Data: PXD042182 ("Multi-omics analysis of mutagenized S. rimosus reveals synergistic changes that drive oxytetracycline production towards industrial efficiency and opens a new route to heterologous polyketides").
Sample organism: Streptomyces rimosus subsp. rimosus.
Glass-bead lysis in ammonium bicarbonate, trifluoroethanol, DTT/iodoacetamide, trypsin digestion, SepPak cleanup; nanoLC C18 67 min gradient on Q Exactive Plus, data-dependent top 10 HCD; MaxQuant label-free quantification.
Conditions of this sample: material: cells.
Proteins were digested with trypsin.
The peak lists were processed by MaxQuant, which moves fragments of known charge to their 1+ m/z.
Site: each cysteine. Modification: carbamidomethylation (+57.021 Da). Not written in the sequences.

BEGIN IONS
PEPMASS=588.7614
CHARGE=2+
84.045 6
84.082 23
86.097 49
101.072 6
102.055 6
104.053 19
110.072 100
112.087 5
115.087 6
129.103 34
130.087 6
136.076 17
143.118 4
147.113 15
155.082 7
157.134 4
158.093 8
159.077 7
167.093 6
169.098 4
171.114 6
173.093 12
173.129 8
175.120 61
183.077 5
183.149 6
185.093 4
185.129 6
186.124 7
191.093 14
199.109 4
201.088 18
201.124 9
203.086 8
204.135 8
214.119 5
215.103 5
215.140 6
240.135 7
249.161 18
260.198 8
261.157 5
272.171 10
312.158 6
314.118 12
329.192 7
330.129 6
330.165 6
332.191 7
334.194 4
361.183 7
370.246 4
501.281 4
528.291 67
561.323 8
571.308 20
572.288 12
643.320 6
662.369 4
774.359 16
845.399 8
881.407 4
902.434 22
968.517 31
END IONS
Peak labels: y1 at 175.120; y4 at 528.291; y5 at 643.320; y6 at 774.359; y7 at 845.399; b2 at 201.088; y1-NH3 at 158.093; b2-H2O at 183.077; b3-H2O at 314.118; a1 at 102.055; a2 at 173.093; immonium E-H2O at 84.045; immonium Q at 101.072; immonium M at 104.053; immonium R-NH3 at 112.087
Match: EAMAMDPQQR, 0.99
Chemical formula: C46H77N15O17S2
Cleavages seen: 6 of 9
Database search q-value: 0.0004
Protein: Phenolphthiocerol synthesis polyketide synthase type I Pks15/1 (SRIMR7_01755, A0ABY3YSW9)
Residues: 2162-2171
Stretches of unproven order: E1-A2, P7-Q9